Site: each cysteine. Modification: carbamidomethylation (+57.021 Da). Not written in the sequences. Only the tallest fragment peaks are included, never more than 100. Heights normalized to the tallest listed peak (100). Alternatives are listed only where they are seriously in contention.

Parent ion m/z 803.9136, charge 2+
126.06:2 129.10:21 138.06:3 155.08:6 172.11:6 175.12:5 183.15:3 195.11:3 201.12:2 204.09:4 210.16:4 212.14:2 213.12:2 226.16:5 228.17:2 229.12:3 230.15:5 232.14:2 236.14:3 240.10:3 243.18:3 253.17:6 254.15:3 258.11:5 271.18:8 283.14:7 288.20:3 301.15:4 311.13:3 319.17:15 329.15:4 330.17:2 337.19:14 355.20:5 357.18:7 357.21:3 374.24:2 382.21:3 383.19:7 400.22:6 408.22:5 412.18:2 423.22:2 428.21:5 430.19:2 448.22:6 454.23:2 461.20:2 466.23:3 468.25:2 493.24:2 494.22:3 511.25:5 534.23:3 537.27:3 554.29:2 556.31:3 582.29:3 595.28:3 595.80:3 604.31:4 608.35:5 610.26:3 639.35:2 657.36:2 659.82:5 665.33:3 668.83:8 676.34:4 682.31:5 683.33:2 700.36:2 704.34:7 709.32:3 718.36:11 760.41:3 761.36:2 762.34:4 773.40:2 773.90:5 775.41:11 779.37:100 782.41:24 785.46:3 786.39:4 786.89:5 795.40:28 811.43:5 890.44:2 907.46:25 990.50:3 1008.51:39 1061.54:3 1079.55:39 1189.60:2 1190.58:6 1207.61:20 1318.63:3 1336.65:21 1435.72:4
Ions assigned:
175.12: y1
232.14: y2
319.17: y3
448.22: y4
595.28: y5
682.31: y6
779.37: y7
907.46: y8
454.23: y8++
1008.51: y9
1079.55: y10
1207.61: y11
604.31: y11++
1336.65: y12
668.83: y12++
1435.72: y13
718.36: y13++
172.11: b1
271.18: b2
400.22: b3
700.36: b6
761.36: y7-H2O
762.34: y7-NH3
890.44: y8-NH3
990.50: y9-H2O
1061.54: y10-H2O
1189.60: y11-H2O
1190.58: y11-NH3
595.80: y11-NH3++
1318.63: y12-H2O
659.82: y12-H2O++
253.17: b2-H2O
254.15: b2-NH3
382.21: b3-H2O
383.19: b3-NH3
511.25: b4-NH3
582.29: b5-NH3
683.33: b6-NH3
811.43: b7-NH3
243.18: a2
795.40: precursor-NH3++
201.12: internal-VE-CO
212.14: internal-TK-H2O
226.16: internal-KP
229.12: internal-VE
230.15: internal-TK
240.10: internal-EQ-H2O
258.11: internal-EQ
283.14: internal-QAT-H2O
301.15: internal-QAT
311.13: internal-EQA-H2O
329.15: internal-EQA
357.18: internal-VEQ
428.21: internal-VEQA
430.19: internal-EQAT
461.20: internal-PSFE
Putative peptide: (+43.01)-KVEQATKPSFESGR, probability 99%
Modifications: carbamylation on the N-terminus
Matched intensity: 71%
Protein match: RNA-binding motif protein, X chromosome (RBMX, P38159)
Position in protein: 80-93

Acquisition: Source organism: Homo sapiens. The fragments were produced by HCD.